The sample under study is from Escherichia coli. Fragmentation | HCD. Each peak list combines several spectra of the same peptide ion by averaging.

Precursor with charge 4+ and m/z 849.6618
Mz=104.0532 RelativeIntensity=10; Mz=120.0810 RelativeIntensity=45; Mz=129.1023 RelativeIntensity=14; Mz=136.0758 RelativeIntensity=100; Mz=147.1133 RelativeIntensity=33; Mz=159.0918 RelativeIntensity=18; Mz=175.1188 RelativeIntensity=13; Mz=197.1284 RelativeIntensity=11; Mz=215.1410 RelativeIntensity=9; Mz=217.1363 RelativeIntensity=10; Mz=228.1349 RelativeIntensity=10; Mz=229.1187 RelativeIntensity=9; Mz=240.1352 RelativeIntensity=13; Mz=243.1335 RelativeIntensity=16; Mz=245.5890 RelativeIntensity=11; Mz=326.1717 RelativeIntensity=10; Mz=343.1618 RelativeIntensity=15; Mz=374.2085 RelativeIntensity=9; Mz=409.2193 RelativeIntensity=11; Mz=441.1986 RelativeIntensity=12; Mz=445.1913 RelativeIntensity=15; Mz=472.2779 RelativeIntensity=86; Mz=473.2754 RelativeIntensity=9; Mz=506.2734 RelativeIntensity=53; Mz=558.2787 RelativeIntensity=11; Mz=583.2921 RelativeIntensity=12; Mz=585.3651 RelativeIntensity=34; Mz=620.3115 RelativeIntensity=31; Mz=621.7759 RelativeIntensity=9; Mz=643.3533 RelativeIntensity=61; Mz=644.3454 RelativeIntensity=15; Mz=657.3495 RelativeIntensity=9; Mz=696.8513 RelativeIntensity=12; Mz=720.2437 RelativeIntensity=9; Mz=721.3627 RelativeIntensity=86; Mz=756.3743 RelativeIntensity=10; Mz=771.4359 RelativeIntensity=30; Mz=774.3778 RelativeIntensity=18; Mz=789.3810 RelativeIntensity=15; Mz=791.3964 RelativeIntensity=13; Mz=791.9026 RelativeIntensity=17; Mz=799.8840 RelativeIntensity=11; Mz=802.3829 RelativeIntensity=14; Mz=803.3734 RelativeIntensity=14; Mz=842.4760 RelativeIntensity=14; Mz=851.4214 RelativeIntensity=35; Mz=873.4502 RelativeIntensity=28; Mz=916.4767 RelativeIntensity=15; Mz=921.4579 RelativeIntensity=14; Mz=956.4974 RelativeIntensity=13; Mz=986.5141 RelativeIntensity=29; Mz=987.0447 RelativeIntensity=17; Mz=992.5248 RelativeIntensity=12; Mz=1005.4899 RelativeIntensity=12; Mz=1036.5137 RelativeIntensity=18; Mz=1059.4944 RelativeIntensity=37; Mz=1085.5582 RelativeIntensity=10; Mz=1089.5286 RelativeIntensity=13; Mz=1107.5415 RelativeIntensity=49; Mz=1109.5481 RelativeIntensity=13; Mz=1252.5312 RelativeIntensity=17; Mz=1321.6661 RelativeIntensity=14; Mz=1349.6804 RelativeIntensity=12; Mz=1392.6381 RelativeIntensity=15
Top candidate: MLN[+0.9840]GSHSFLAYLGYLGGYETIADTVTNPAYR
Conf.: 90%
Could also be: none close
PTMs: deamidation on N3; Formula: C154H227N37O48S; Calculated monoisotopic mass: 3394.6180 Da; Cleavages seen: 11 of 30; Source protein: D-mannonate oxidoreductase (uxuB, P39160); Protein positions: 294-324
Identified fragments: 104.0532 [imm(M)] | 120.0810 [imm(F)] | 136.0758 [imm(Y)] | 175.1188 [y1] | 197.1284 [internal TI-H2O] | 215.1410 [internal TI] | 217.1363 [a2] | 228.1349 [internal LGG] | 229.1187 [internal LN[+0.9840]] | 409.2193 [y3] | 506.2734 [y4] | 620.3115 [y5] | 696.8513 [b13++] | 721.3627 [y6] | 921.4579 [y8] | 1036.5137 [y9] | 1059.4944 [b10] | 1089.5286 [y10-H2O] | 1107.5415 [y10] | 1321.6661 [y12] | 1392.6381 [b13]